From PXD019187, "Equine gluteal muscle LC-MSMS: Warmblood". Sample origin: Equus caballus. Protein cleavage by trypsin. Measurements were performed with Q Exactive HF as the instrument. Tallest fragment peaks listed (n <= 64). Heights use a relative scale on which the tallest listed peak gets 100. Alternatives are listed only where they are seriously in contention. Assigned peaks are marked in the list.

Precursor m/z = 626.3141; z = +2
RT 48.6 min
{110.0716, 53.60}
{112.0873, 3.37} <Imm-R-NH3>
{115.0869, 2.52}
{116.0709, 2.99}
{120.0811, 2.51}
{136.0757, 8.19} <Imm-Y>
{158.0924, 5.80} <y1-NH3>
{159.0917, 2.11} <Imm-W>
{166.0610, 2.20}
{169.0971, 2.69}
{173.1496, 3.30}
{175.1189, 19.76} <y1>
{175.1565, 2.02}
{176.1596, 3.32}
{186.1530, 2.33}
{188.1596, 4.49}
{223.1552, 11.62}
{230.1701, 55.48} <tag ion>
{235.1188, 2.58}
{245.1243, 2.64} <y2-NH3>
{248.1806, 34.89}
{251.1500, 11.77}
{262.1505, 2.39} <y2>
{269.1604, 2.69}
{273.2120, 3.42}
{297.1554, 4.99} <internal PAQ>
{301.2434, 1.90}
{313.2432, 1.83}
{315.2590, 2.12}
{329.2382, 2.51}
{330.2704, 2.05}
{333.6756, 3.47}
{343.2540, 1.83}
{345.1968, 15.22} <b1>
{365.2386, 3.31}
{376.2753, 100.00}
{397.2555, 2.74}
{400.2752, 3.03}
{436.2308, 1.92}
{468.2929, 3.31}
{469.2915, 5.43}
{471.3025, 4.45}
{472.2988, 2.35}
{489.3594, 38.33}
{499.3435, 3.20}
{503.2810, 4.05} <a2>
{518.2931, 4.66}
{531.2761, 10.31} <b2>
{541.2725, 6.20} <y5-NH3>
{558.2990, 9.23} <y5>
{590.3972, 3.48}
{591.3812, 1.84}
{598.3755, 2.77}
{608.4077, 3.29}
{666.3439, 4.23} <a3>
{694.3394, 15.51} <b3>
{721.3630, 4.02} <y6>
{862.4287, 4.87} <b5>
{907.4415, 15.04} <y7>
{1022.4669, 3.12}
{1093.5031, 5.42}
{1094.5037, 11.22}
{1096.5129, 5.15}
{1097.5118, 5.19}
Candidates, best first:
  (+229.16)-DWYPAQSR (near certain, 99%)
Modifications: a TMT 6/10/11-plex tag on the N-terminus
Precursor mass error: -8.8 ppm
Share of listed intensity explained: 34%
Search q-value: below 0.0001
Protein match: Heat shock protein beta-1 (HSPB1, A0A3Q2GTN6)
Protein positions: 21-28
Protein's organism: Equus caballus
Order not shown by the fragments: P4-A5